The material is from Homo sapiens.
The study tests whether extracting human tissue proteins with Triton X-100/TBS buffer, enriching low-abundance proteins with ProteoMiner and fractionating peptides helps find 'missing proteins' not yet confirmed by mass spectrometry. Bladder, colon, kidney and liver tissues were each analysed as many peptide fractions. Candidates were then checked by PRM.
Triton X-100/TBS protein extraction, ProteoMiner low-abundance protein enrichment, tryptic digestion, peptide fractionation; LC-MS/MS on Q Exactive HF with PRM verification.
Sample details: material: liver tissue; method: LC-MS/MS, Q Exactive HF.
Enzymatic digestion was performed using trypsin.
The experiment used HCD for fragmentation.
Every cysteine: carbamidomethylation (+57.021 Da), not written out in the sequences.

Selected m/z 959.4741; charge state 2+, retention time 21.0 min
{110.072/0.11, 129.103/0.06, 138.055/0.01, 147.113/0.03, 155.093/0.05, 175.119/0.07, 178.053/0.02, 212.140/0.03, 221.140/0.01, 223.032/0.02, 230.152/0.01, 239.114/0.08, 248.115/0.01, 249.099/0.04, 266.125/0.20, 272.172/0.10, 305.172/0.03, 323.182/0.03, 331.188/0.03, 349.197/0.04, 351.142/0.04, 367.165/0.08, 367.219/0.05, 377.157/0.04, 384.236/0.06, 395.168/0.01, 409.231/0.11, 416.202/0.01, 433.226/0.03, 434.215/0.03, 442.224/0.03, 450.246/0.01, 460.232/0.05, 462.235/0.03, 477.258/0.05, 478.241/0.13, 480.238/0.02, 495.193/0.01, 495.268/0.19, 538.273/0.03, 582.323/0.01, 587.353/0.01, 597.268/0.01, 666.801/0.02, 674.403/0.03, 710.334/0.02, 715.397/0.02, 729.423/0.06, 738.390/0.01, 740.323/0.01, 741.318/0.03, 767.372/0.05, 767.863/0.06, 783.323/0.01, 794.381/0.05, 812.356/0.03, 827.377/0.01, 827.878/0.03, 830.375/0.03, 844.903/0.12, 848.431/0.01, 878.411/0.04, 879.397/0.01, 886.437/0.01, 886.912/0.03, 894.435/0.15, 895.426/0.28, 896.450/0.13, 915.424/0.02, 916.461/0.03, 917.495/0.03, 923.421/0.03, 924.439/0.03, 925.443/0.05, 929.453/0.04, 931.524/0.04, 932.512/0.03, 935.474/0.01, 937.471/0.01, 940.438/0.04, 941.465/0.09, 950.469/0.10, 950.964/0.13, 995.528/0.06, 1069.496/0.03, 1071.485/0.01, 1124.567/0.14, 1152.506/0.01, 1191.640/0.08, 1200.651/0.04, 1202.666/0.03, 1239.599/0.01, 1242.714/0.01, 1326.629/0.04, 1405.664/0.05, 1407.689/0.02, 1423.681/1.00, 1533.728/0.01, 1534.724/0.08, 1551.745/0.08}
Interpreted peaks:
1423.681,y13
895.426,y16++
266.125,internal HQ
495.268,b4
1124.567,y10
478.241,b4-NH3
950.964,parent-NH3++
844.903,y15++
409.231,y3
110.072,immonium H
272.172,y2
950.469,parent-H2O++
239.114,internal TH
1551.745,y14
1534.724,y14-NH3
175.119,y1
995.528,y9
767.863,y14-NH3++
477.258,b4-H2O
767.372,y14-H2O++
1405.664,y13-H2O
794.381,b7
1326.629,y12
349.197,b3-H2O
212.140,b2-H2O
923.421,b8
538.273,y4
886.912,y16-NH3++
738.390,y6
1239.599,y11
1533.728,y14-H2O
230.152,b2
Peptide call: KTHQPSDEVGTSIEHPR - confident, 99%
PTMs: none; Chemical formula: C80H128N26O29; Precursor mass error: -0.2 ppm; Protein match: Ribonucleases P/MRP protein subunit POP1 (POP1, Q99575); Position in protein: 751-767; Taxon: Homo sapiens; Precursor neutral mass: 1916.934 Da; Order taken from the database: V9-T11, S12-I13